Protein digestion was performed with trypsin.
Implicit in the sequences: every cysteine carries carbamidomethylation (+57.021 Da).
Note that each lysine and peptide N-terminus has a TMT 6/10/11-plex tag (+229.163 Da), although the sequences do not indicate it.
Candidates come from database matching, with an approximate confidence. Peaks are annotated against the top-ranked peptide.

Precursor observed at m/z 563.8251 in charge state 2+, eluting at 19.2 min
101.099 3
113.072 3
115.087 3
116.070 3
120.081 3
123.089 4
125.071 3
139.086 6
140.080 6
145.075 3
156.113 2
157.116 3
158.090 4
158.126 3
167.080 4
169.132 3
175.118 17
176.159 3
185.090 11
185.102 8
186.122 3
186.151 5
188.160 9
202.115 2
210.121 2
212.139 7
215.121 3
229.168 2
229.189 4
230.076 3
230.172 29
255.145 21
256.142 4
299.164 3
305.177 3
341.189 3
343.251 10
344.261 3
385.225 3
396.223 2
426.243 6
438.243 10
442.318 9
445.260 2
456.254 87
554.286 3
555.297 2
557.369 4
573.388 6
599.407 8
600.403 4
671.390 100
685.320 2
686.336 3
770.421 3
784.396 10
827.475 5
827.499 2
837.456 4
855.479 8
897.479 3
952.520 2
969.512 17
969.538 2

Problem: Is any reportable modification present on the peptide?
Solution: No, nothing to report.

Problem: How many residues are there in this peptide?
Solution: 8 residues.

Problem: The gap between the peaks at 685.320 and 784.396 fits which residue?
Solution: With a residue mass of 99.068, valine (V) matches the gap of 99.076.

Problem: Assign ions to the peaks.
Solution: 175.12: y1 | 456.25: y4 | 685.32: y6 | 784.40: y7 | 343.25: b1 | 442.32: b2 | 671.39: b4 | 855.48: b6 | 952.52: b7 | 158.09: y1-NH3 | 255.15: y2-NH3 | 341.19: y3-H2O | 438.24: y4-H2O | 837.46: b6-H2O | 827.48: a6 | 167.08: int. PS-H2O | 185.09: int. PS | 230.08: int. ND

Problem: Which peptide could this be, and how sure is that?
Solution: LVNDPSPR, fairly confident